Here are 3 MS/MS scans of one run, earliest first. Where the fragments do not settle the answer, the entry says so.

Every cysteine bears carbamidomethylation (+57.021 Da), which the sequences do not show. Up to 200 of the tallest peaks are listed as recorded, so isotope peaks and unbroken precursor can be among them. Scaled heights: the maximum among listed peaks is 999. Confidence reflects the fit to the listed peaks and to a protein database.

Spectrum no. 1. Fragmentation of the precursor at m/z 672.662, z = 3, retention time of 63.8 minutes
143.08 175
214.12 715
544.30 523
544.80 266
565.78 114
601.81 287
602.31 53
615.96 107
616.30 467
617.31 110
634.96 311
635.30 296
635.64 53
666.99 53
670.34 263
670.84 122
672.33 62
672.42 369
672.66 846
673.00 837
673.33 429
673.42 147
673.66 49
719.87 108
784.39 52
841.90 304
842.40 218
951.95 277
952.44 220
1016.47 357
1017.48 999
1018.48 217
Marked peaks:
| m/z | ion |
|---|---|
| 544.30 | y10^2+ |
| 601.81 | y11^2+ +N(+0.98) |
| 670.34 | y12^2+ +H |
| 719.87 | y13^2+ +V |
| 784.39 | y14^2+ +E |
| 841.90 | y15^2+ +D |
| 615.96 | y16^3+ +Y |
| 951.95 | y17^2+ +G |
| 634.96 | y17^3+ |
| 666.99 | parent-NH3^3+ |
| 672.66 | parent^3+ |
| 544.80 | y10^2+ iso1 |
| 602.31 | y11^2+ iso1 |
| 635.30 | y17^3+ iso1 |
| 635.64 | y17^3+ iso2 |
| 670.84 | y12^2+ iso1 |
| 673.00 | parent^3+ iso1 |
| 673.33 | parent^3+ iso2 |
| 842.40 | y15^2+ iso1 |
Rank 1: LGYDEVHN(+0.98)ARGEDGKNIK
Confidence in the match: leaning, 80%
Other contenders: LGYDEVHNARGEDGKN(+0.98)IK, doubtful, 10%
These differ only in where the modification sits.

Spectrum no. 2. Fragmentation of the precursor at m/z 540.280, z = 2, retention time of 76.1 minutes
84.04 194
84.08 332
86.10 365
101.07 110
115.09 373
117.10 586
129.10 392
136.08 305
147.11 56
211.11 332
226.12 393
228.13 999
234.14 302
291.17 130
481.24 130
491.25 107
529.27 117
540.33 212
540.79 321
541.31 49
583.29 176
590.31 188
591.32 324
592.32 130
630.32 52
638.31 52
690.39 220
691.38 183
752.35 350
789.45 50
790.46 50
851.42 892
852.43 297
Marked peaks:
| m/z | ion |
|---|---|
| 147.11 | y1 +K |
| 234.14 | y2 +S |
| 291.17 | y3 +G |
| 491.25 | y5 +AE |
| 638.31 | y6 +F |
| 752.35 | y7 +N |
| 851.42 | y8 +V |
| 228.13 | b2 +VQ |
| 129.10 | y1-H2O |
| 481.24 | y9-H2O^2+ |
| 211.11 | b2-NH3 |
| 84.04 | immonium E-H2O |
| 84.08 | immonium K-NH3 |
| 101.07 | immonium Q |
| 852.43 | y8 iso1 |
Rank 1: VQVNFAEGSK as its M+1 isotope
Confidence in the match: confident, 99%
Other contenders: nothing close

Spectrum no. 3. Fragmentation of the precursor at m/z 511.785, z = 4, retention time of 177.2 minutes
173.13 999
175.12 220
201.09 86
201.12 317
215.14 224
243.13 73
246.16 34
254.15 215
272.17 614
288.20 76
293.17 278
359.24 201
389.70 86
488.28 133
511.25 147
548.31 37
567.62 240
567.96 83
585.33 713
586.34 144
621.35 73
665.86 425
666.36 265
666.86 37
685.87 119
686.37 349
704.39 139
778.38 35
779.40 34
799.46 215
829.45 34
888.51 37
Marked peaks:
| m/z | ion |
|---|---|
| 175.12 | y1 +R |
| 246.16 | y2 +A |
| 359.24 | y3 +L |
| 488.28 | y4 +E |
| 585.33 | y5 +P |
| 293.17 | y5^2+ |
| 686.37 | y6 +T |
| 799.46 | y7 +L |
| 621.35 | y11^2+ |
| 685.87 | y12^2+ +E |
| 829.45 | y15^2+ +SSI |
| 548.31 | y10-NH3^2+ |
| 254.15 | b3-H2O |
| 173.13 | int. SI-CO |
| 201.12 | int. SI |
| 215.14 | int. LT |
| 243.13 | int. IE |
| 586.34 | y5 iso1 |
Rank 1: ASILSSIEEQGKLTPELAR as its M+2 isotope
Confidence in the match: confident, 99%
Other contenders: nothing close

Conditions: Biological source: Pseudomonas putida KT2440. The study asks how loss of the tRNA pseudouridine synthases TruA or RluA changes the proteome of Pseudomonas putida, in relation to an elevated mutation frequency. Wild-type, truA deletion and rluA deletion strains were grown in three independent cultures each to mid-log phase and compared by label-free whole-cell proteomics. Sample details: strain: PaW85 (KT2440 isogenic); material: whole cells; genotype: rluA deletion; medium: M9 glucose + casamino acids; time: mid-log phase. The digesting enzyme was trypsin. Mass spectrometer used: LTQ Orbitrap XL.